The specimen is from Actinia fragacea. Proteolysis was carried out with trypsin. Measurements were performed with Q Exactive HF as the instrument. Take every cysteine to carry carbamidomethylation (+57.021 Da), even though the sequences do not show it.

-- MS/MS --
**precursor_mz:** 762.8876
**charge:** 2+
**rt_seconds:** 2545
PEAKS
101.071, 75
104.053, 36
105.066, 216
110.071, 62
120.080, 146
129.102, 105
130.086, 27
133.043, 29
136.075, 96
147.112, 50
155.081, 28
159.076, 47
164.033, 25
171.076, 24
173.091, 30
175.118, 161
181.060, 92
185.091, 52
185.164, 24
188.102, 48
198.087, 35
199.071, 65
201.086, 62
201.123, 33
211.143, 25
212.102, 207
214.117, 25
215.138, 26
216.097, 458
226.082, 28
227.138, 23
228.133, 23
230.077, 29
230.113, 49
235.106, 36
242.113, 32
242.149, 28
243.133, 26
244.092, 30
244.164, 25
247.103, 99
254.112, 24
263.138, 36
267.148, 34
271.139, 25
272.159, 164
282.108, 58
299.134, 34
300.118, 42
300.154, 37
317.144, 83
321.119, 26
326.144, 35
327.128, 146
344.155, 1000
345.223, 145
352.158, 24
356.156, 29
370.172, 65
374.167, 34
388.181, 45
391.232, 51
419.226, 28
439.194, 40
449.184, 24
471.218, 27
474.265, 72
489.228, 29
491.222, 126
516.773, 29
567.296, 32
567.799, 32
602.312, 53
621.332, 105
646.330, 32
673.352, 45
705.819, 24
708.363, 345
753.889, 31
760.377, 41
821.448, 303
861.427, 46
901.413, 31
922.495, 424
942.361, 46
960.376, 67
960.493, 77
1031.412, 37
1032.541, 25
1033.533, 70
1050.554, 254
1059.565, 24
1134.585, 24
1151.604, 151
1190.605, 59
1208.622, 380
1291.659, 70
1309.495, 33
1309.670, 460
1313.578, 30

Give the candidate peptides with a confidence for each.
SQTGTQTLSFEGIR
Conf.: almost certain, 99%
Not ruled out: n/a

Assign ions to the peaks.
1309.670 -> y12, 216.097 -> b2, 922.495 -> y8, 1208.622 -> y11, 708.363 -> y6, 821.448 -> y7, 1050.554 -> y9, 212.102 -> int QT-H2O, 175.118 -> y1, 1151.604 -> y10, 120.080 -> Imm-F, 345.223 -> y3, 621.332 -> y5, 317.144 -> b3, 101.071 -> Imm-Q, 474.265 -> y4, 1291.659 -> y12-H2O, 1033.533 -> y9-NH3, 199.071 -> b2-NH3, 1190.605 -> y11-H2O, 230.113 -> int QT, 188.102 -> a2, 159.076 -> int TG, 388.181 -> int QTGT, 300.118 -> b3-NH3, 300.154 -> int EGI, 235.106 -> int SF, 198.087 -> b2-H2O, 299.134 -> b3-H2O, 374.167 -> b4, 201.123 -> int LS, 567.799 -> y10-H2O^2 iso1, 646.330 -> y12-H2O^2, 567.296 -> y10-H2O^2, 516.773 -> y9-H2O^2, 356.156 -> b4-H2O, 215.138 -> int TL, 1032.541 -> y9-H2O

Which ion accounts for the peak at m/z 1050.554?
m/z 1050.554 is y9: the last 9 residues (QTLSFEGIR), charge 1+.